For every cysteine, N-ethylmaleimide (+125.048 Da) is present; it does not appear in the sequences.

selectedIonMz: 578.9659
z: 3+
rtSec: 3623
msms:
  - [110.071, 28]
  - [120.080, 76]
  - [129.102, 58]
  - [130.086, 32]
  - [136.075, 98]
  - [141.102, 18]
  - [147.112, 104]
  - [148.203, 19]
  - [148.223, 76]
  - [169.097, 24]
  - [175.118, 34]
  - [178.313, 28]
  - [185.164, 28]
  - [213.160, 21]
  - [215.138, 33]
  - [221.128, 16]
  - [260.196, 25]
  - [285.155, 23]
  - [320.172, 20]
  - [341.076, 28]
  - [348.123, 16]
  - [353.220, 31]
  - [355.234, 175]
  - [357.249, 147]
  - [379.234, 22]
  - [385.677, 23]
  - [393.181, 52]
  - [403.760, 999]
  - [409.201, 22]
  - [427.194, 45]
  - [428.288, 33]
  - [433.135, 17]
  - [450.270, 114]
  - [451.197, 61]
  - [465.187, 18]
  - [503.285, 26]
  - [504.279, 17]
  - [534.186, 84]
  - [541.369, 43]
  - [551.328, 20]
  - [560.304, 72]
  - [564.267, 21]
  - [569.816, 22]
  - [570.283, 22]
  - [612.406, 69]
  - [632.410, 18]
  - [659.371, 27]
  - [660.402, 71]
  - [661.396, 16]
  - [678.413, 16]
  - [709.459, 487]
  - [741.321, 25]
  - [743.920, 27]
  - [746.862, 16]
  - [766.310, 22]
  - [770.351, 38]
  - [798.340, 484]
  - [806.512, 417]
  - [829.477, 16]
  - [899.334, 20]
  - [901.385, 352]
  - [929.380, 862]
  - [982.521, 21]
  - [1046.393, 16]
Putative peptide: YREEYGMPPALAPLK (prob. 0.99)
Modifications: none
Chemical formula: C80H123N19O22S
Precursor mass error: -3.0 ppm
Share of listed intensity explained: 79%
Backbone bonds with an ion: 11 of 14
Stretches of unproven order: Y1-R2, E3-Y5
What each peak is: y8²⁺ (403.760), b7 (929.380), y7 (709.459), b6 (798.340), y8 (806.512), a7 (901.385), y7²⁺ (355.234), y3 (357.249), int(PPALA) (450.270), y1 (147.112), Y immonium (136.075), y6 (612.406), y1-H2O (129.102), y5 (541.369), a6 (770.351), y4 (428.288), y1-NH3 (130.086), int(PALA) (353.220), b5 (741.321), y2 (260.196), int(PA) (169.097), int(PPAL) (379.234), b2 (320.172), int(PA-CO) (141.102)

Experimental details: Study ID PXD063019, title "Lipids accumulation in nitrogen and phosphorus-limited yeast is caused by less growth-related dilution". The study's record names Yarrowia lipolytica and Rhodotorula toruloides. Experimental condition: strain: IFO0880; material: cells; method: label-free data-dependent acquisition, Orbitrap Fusion Lumos. The proteins underwent trypsin digestion. Fragmentation was done with HCD.